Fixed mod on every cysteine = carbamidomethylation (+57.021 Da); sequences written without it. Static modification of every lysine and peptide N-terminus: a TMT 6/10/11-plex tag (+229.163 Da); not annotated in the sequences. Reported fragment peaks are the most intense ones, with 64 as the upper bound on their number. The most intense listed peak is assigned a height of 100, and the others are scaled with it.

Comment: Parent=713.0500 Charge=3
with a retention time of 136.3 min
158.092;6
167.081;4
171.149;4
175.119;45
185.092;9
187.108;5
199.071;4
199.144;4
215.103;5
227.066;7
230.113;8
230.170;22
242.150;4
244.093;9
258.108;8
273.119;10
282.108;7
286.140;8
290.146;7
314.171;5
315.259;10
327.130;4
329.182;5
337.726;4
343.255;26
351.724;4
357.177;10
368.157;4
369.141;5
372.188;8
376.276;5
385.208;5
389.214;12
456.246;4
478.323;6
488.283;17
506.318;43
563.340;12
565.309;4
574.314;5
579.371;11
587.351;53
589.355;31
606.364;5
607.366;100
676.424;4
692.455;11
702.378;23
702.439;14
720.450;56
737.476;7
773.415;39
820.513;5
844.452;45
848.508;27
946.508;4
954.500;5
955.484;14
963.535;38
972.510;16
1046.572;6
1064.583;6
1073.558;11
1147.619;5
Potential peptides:
* LYTLQDTTQAADVVVDR, 99%
Measured neutral mass: 2136.128 Da; Order not shown by the fragments: none
Fragment matches: 158.092 y1-17, 171.149 internal VV-28, 175.119 y1, 187.108 internal DV-28, 199.144 internal VV, 215.103 internal DV, 230.113 internal TQ, 230.170 cleaved tag, 242.150 internal LQ, 244.093 internal QD, 258.108 internal AAD, 273.119 y2-17, 286.140 internal ADV, 290.146 y2, 314.171 internal DVV, 315.259 a1, 343.255 b1, 357.177 internal LQD, 372.188 y3-17, 385.208 internal ADVV, 389.214 y3, 478.323 a2, 488.283 y4, 506.318 b2, 579.371 a3, 587.351 y5, 589.355 b3-18, 607.366 b3, 692.455 a4, 702.378 y6, 702.439 b4-18, 720.450 b4, 773.415 y7, 820.513 a5, 844.452 y8, 848.508 b5, 946.508 b6-17, 954.500 y9-18, 955.484 y9-17, 963.535 b6, 972.510 y9, 1046.572 b7-18, 1064.583 b7, 1073.558 y10, 1147.619 b8-18

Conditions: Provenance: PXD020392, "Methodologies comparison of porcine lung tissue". Sample: Sus scrofa domesticus. Conditions of this sample: material: lung tissue; tmt mix: control and hydrogen sulfide inhalation lung samples; fraction: fraction 4. Digestion was done with trypsin. Instrument = Orbitrap Fusion Lumos; fragmentation = HCD.